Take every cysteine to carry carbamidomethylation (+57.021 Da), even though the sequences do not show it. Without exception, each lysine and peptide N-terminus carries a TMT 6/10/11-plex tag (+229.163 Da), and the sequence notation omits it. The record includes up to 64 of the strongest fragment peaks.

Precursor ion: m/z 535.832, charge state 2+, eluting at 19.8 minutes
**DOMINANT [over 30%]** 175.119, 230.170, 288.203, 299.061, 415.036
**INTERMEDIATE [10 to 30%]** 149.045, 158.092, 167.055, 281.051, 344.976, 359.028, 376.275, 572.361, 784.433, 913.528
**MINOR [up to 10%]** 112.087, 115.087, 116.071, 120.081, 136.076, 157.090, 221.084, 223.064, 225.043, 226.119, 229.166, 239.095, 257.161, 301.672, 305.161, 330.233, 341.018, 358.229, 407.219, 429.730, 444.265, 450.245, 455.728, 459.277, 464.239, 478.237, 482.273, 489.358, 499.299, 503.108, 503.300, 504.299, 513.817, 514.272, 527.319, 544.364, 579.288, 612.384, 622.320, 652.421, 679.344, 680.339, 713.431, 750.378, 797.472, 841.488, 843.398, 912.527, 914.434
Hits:
1. QTLPQVR, very high
Mods: only the fixed ones; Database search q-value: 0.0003; Measured neutral mass: 1069.649 Da
Marked peaks: 112.09 Imm-R-NH3, 158.09 y(1)-NH3, 175.12 y(1), 230.17 cleaved tag, 257.16 y(2)-NH3, 330.23 a(1), 358.23 b(1), 459.28 b(2), 482.27 y(4)-NH3, 499.30 y(4), 527.32 prec-NH3^2, 544.36 a(3), 572.36 b(3), 612.38 y(5), 713.43 y(6), 797.47 b(5)

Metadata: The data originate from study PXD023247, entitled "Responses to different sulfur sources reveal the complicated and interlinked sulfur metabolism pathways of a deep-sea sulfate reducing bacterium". The sample was prepared from Oceanidesulfovibrio marinus. Conditions of this sample: run type: fraction series; strain: CS1; material: cells. Proteins were digested with trypsin. The mass spectrometer used was Q Exactive Plus, with HCD as the fragmentation method.